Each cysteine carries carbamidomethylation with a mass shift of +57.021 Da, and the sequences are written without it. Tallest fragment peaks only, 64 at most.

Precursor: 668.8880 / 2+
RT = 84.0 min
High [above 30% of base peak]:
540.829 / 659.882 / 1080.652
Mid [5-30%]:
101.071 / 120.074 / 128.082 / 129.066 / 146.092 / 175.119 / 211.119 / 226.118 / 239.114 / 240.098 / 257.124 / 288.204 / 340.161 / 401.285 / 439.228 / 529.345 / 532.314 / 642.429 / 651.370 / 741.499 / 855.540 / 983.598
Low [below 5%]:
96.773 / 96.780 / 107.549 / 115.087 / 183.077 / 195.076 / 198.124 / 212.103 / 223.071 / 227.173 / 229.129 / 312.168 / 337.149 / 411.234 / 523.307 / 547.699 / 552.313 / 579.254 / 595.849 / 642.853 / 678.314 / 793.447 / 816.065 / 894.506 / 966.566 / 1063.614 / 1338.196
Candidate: QQPQNVLQLLR, probability 0.99
PTMs: none
Share of listed intensity explained: 76%
Bond coverage: 9 of 10
Observed mass: 1335.761 Da
Stretches of unproven order: none
Ion assignments:
101.071  a1
175.119  y1
198.124  int QP-28
226.118  int QP
227.173  int LL
229.129  a2
239.114  b2-18
240.098  b2-17
257.124  b2
288.204  y2
337.149  b3-17
340.161  int PQN
401.285  y3
439.228  int PQNV
529.345  y4
532.314  y9-17^2
540.829  y9^2
552.313  int PQNVL
579.254  b5-17
642.429  y5
659.882  prec-18^2
678.314  b6-17
741.499  y6
855.540  y7
966.566  y8-17
983.598  y8
1080.652  y9

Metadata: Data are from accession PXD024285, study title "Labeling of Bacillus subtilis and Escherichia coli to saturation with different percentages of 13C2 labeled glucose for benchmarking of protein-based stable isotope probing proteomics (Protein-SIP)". Organisms in this study: Escherichia coli and Bacillus subtilis subsp. subtilis 6051-HGW. The sample: strain: ATCC 6051; material: cells; medium: Bacillus minimal medium with glucose; treatment: glucose-2-13C labeling; dose: 0% 13C2 glucose (natural abundance). Digestion: trypsin. How were the spectra acquired? On Q Exactive Plus, using HCD.